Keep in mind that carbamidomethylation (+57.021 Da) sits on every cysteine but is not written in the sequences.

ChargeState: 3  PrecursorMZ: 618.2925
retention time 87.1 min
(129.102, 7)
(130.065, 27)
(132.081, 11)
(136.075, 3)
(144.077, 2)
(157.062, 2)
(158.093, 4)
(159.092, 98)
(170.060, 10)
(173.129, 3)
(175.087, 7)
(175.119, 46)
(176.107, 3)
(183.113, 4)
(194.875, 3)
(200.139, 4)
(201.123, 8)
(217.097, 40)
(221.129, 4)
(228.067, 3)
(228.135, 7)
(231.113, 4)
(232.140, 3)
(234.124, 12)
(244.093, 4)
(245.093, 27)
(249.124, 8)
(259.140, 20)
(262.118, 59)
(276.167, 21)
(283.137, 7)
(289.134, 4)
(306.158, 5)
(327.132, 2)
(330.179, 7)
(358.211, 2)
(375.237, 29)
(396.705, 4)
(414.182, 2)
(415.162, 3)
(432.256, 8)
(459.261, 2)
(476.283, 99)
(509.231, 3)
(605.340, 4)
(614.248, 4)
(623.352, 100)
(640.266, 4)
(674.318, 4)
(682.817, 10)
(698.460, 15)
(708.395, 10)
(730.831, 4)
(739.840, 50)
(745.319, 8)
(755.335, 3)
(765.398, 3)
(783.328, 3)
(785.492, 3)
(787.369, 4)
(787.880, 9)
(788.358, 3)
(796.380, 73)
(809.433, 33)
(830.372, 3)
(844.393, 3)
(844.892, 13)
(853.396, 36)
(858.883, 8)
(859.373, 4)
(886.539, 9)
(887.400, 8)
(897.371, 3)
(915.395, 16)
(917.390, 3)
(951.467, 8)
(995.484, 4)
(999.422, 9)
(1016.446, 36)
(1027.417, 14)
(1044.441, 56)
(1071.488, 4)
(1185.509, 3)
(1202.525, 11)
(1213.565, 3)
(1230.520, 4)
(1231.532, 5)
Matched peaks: y1-17 (158.093); imm W (159.092); int. TV-28 (173.129); y1 (175.119); int. TV-18 (183.113); int. NI-28 (200.139); int. TV (201.123); int. FT-28 (221.129); int. NI (228.135); int. FT-18 (231.113); a2 (234.124); b2-17 (245.093); int. FT (249.124); y2-17 (259.140); b2 (262.118); y2 (276.167); y3-17 (358.211); y3 (375.237); y6-17(2+) (396.705); y4-17 (459.261); y4 (476.283); y5-18 (605.340); y5 (623.352); b5 (640.266); y11(2+) (682.817); y12-18(2+) (730.831); y12(2+) (739.840); y13-18(2+) (787.369); y13(2+) (796.380); y6 (809.433); y14-18(2+) (844.393); y14-17(2+) (844.892); y14(2+) (853.396); a8 (887.400); b8 (915.395); a9 (1016.446); b9-17 (1027.417); b9 (1044.441); a10 (1202.525); b10 (1230.520); b10 iso1 (1231.532)
Best candidate: FNINEFAGEWFTVTR, carrying a sodium ion in place of a proton (+21.982 Da) at an undetermined site, 0.90
Measured neutral mass: 1851.856 Da

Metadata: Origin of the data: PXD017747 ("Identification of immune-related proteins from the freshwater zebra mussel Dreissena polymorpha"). The sample was prepared from Dreissena polymorpha. Digestion protease: trypsin. The experiment used Q Exactive HF as its mass spectrometer.